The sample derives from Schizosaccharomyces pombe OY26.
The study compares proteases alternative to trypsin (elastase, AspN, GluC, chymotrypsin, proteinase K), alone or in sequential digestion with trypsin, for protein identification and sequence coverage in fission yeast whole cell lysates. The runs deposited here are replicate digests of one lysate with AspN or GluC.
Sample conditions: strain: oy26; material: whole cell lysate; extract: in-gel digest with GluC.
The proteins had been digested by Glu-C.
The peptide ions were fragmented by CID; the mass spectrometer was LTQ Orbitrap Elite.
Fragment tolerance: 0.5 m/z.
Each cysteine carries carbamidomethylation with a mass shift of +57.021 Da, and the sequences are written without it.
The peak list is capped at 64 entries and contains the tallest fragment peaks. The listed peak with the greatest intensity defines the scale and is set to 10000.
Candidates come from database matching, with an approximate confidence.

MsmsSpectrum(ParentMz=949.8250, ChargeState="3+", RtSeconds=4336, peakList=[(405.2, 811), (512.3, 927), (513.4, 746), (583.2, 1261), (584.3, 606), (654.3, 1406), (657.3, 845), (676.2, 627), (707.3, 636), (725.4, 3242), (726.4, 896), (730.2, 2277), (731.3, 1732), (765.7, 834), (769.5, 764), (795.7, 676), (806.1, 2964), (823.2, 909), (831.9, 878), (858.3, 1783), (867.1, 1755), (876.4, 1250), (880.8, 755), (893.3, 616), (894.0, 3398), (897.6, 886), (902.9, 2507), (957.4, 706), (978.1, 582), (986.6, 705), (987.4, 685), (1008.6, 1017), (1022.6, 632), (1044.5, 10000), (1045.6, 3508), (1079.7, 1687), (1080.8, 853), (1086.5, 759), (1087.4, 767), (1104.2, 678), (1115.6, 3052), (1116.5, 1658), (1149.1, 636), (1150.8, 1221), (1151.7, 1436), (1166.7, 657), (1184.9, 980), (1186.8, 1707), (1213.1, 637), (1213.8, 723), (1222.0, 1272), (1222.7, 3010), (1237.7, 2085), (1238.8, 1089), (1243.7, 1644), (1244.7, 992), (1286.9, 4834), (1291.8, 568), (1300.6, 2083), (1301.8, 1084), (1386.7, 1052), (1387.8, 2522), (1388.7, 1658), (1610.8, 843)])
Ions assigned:
- y3, 405.2
- y6, 676.2
- y8, 876.4
- y10, 1044.5
- y11, 1115.6
- y13, 1243.7
- y14, 1300.6
- y18, 1610.8
- y18^2, 806.1
- b14, 1166.7
- b15, 1237.7
- b21^2, 831.9
- b22^2, 867.1
- b23^2, 902.9
- b25^2, 986.6
- b27^2, 1086.5
- b29^2, 1186.8
- b19-H2O^2, 765.7
- b30-H2O^2, 1213.1
- y10+i, 1045.6
- y11+i, 1116.5
- b15+i, 1238.8
- y13+i, 1244.7
Best match: KLATVPSGGAAAAAAPAAAGGAAPAAEEAAKEE - strong, 90%
Modifications: none | Calculated monoisotopic mass: 2846.4410 Da | Explained intensity: 45% | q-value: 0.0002 | Source protein: Large ribosomal subunit protein P2C (rpp203, O14317) | Protein positions: 61-93 | Taxon: Schizosaccharomyces pombe | Precursor neutral mass: 2846.453 Da